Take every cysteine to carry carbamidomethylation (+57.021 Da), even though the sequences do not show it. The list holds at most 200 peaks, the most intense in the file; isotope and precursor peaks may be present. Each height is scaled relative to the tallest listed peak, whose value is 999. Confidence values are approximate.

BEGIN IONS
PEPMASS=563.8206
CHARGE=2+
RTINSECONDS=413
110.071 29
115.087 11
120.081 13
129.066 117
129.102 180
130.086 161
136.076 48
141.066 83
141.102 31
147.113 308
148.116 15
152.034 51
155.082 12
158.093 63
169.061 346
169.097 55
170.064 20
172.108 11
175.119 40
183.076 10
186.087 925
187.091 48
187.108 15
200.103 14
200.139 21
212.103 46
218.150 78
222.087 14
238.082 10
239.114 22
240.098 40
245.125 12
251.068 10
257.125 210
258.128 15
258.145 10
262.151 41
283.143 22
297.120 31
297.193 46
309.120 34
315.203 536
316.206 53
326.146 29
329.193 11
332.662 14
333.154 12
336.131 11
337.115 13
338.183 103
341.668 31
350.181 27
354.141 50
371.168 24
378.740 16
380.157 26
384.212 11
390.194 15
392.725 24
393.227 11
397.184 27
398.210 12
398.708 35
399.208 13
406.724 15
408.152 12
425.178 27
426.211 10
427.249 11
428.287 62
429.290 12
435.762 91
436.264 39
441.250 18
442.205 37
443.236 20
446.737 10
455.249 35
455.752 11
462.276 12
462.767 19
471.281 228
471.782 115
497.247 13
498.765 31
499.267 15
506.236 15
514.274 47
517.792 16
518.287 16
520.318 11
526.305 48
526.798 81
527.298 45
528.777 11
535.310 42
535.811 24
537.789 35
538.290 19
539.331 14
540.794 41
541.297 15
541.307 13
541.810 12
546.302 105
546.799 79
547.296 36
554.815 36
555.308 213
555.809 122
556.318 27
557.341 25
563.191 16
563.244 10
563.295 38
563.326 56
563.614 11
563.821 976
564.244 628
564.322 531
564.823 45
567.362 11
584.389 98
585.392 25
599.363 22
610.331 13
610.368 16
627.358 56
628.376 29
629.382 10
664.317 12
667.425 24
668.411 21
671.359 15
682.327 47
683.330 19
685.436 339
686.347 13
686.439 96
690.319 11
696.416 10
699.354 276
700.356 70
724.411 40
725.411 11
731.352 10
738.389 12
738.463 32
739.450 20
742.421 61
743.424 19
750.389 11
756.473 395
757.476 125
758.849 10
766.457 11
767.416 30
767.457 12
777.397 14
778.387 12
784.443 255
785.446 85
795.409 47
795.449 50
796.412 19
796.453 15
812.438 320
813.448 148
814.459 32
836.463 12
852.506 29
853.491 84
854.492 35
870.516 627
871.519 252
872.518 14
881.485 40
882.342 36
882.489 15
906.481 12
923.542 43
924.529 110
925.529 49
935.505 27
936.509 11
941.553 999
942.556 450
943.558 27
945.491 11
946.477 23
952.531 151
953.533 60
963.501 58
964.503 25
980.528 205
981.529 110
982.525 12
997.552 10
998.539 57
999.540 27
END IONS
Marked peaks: [(129.102, "y1-H2O"), (130.086, "y1-NH3"), (141.102, "internal PA-CO"), (147.113, "y1"), (148.116, "y1 13C"), (158.093, "a2"), (169.061, "b2-NH3"), (169.097, "internal PA"), (170.064, "b2-NH3 13C"), (172.108, "internal QA-CO"), (186.087, "b2"), (187.091, "b2 13C"), (200.103, "internal QA"), (200.139, "y2-H2O"), (218.150, "y2"), (239.114, "b3-H2O"), (240.098, "b3-NH3"), (257.125, "b3"), (258.128, "b3 13C"), (297.193, "y3-H2O"), (315.203, "y3"), (316.206, "y3 13C"), (329.193, "internal ATR"), (341.668, "b7-NH3²⁺"), (350.181, "b7²⁺"), (354.141, "b4-NH3"), (371.168, "b4"), (378.740, "y7²⁺"), (398.210, "b8-NH3²⁺"), (406.724, "b8²⁺"), (425.178, "b5-NH3"), (427.249, "y8-NH3²⁺"), (428.287, "y4"), (429.290, "y4 13C"), (435.762, "y8²⁺"), (436.264, "y8²⁺ 13C"), (442.205, "b5"), (443.236, "internal NATR"), (446.737, "b9-NH3²⁺"), (455.249, "b9²⁺"), (455.752, "b9²⁺ 13C"), (462.276, "y9-H2O²⁺"), (462.767, "y9-NH3²⁺"), (471.281, "y9²⁺"), (471.782, "y9²⁺ 13C"), (526.305, "y10-H2O²⁺"), (526.798, "y10-NH3²⁺"), (527.298, "y10-NH3²⁺ 13C"), (535.310, "y10²⁺"), (535.811, "y10²⁺ 13C"), (554.815, "parent-H2O²⁺"), (555.308, "parent-NH3²⁺"), (555.809, "parent-NH3²⁺ 13C"), (563.821, "parent²⁺"), (564.322, "parent²⁺ 13C"), (564.823, "parent²⁺ 13C2"), (567.362, "y5-NH3"), (584.389, "y5"), (585.392, "y5 13C"), (667.425, "y6-H2O"), (668.411, "y6-NH3"), (671.359, "a7"), (682.327, "b7-NH3"), (683.330, "b7-NH3 13C"), (685.436, "y6"), (686.439, "y6 13C"), (699.354, "b7"), (700.356, "b7 13C"), (738.463, "y7-H2O"), (739.450, "y7-NH3"), (756.473, "y7"), (757.476, "y7 13C"), (784.443, "a8"), (785.446, "a8 13C"), (795.409, "b8-NH3"), (796.412, "b8-NH3 13C"), (812.438, "b8"), (813.448, "b8 13C"), (852.506, "y8-H2O"), (853.491, "y8-NH3"), (854.492, "y8-NH3 13C"), (870.516, "y8"), (871.519, "y8 13C"), (872.518, "y8 13C2"), (923.542, "y9-H2O"), (924.529, "y9-NH3"), (925.529, "y9-NH3 13C"), (941.553, "y9"), (942.556, "y9 13C"), (943.558, "y9 13C2"), (952.531, "a10"), (953.533, "a10 13C"), (963.501, "b10-NH3"), (964.503, "b10-NH3 13C"), (980.528, "b10"), (981.529, "b10 13C"), (982.525, "b10 13C2")]
Sequence: GQANATRIPAK [very strong]
Modifications: none
Calculated mass: 1125.6255 Da
Intensity explained: 79%
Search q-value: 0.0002
Protein's organism: Homo sapiens
Observed mass: 1125.627 Da

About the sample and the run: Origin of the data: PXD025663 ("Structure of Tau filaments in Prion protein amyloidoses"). The sample comes from Homo sapiens. Sample conditions: material: frontal cortex; clinical group: Alzheimer disease; extract: sarkosyl-insoluble Tau fraction. Proteins were digested with trypsin. MS2 spectra: HCD, acquired on Orbitrap Fusion Lumos.